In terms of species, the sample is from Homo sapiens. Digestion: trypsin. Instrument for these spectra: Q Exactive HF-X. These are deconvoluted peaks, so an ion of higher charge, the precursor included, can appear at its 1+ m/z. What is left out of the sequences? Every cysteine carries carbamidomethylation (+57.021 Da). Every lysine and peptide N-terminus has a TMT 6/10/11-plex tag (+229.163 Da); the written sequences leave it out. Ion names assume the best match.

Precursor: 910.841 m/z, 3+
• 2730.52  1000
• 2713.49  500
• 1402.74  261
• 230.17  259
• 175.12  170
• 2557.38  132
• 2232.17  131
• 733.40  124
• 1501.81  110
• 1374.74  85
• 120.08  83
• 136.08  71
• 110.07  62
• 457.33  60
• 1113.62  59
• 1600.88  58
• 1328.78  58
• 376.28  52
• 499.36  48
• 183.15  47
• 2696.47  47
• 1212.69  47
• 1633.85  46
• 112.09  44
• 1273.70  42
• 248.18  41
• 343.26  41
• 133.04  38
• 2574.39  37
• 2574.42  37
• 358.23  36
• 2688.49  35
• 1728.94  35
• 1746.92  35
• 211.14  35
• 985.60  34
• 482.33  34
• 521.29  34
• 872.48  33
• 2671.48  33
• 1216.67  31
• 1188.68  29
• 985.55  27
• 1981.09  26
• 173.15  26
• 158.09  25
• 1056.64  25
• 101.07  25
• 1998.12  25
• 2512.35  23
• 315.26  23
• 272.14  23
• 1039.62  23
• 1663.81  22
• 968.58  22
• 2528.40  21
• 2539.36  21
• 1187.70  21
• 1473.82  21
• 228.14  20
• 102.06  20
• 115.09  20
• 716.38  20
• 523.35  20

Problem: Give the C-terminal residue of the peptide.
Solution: Arginine, written R.

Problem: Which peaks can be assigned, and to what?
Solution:
mz,ion
101.07,Q immonium
102.06,E immonium
112.09,R-NH3 immonium
120.08,F immonium
133.04,C(cam) immonium
158.09,y1-NH3
175.12,y1
230.17,intact tag
272.14,y2-NH3
315.26,a1
343.26,b1
482.33,b2-NH3
499.36,b2
716.38,y6-NH3
733.40,y6
872.48,y7-NH3
968.58,b6-NH3
985.60,b6
1039.62,b7-NH3
1056.64,b7
1113.62,y9-NH3
1188.68,a8
1212.69,y10-NH3
1216.67,b8
1273.70,b9
1328.78,y11
1374.74,a10
1402.74,b10
1473.82,a11
1501.81,b11
1600.88,b12
1728.94,b13
1981.09,b15-NH3
1998.12,b15
2232.17,y19
2539.36,b20-NH3
2730.52,p

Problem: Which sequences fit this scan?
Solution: LRPLFEACGEVVQIRPIFSNR
Match probability: 99%

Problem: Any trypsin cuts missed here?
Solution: There are none.

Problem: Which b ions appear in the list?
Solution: b1, b2, b6, b7, b8, b9, b10, b11, b12, b13 and b15.

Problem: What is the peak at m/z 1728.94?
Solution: m/z 1728.94 is identified as b13, representing the first 13 residues (LRPLFEACGEVVQ), charge 1+.